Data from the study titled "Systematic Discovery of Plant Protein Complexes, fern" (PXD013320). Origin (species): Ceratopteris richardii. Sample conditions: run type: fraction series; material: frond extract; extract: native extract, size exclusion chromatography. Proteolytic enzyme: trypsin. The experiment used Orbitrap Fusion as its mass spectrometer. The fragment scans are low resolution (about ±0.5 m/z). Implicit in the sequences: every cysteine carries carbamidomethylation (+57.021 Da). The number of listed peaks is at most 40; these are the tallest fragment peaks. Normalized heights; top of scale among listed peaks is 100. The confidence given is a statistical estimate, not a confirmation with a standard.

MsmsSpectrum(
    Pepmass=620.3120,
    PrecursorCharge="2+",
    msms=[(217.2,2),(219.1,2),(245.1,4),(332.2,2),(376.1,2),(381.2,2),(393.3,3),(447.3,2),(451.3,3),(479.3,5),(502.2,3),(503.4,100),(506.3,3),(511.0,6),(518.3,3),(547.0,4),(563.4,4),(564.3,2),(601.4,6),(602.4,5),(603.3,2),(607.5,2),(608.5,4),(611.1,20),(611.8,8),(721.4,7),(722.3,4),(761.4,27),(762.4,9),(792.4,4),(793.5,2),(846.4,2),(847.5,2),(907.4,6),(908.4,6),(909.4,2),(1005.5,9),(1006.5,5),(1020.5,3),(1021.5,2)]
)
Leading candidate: FSPFPSALMSR (prob. 0.99)
Modified residues: none
Monoisotopic mass: 1238.6118 Da
Matched intensity: 72%
Cleavages seen: 6 of 10
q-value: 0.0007
From protein: Ferredoxin--nitrite reductase, chloroplastic (KP509_19G051000, A0A8T2SM98)
Position in protein: 499-509
Species: Ceratopteris richardii
Observed mass: 1238.609 Da
Order taken from the database: P5-A7, M9-R11
Fragment ions:
- 503.4: y9++
- 761.4: y7
- 611.1: parent-H2O++
- 762.4: y7 M+1
- 1005.5: y9
- 908.4: y8
- 1006.5: y9 M+1
- 479.3: b4
- 547.0: y10++
- 245.1: y2-NH3
- 451.3: a4
- 393.3: y3
- 506.3: y4
- 217.2: b2-H2O
- 332.2: b3
- 847.5: b8
- 909.4: y8 M+1